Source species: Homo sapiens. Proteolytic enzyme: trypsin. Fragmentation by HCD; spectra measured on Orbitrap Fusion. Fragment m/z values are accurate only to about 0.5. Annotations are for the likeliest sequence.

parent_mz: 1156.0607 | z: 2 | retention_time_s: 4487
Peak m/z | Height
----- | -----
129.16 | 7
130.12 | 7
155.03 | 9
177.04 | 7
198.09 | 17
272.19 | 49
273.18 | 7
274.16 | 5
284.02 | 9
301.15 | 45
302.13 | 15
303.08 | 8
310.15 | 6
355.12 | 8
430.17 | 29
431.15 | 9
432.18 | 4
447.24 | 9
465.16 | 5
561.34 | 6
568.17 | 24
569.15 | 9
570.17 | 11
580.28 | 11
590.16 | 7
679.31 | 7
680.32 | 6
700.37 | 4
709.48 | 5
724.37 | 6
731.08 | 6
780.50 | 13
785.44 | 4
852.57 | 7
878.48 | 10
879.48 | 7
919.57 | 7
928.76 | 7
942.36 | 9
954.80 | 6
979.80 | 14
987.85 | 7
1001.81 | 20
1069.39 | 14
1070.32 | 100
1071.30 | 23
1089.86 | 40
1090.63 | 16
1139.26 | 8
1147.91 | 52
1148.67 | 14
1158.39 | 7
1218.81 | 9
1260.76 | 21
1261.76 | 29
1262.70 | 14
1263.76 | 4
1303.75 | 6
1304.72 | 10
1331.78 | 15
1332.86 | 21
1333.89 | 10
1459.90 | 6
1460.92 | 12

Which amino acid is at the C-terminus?
Lysine (K)

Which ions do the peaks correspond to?
310.15 -> y2, 447.24 -> y3, 561.34 -> y4, 724.37 -> y5, 852.57 -> y6, 272.19 -> b2, 700.37 -> b6, 942.36 -> b8, 1218.81 -> b10, 1331.78 -> b11, 1459.90 -> b12, 1001.81 -> b16²⁺, 130.12 -> y1-NH3, 430.17 -> y3-NH3, 785.44 -> a7, 1303.75 -> a11, 1147.91 -> parent-NH3²⁺, 431.15 -> y3-NH3 iso1

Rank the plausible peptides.
RDPPAYIEEFLQQYNHYK - 0.99

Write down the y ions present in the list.
y2, y3, y4, y5 and y6.

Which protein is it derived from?
Protein SDA1 homolog (SDAD1, Q9NVU7), residues 22 to 39.

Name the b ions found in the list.
b2, b6, b8, b10, b11, b12 and b16.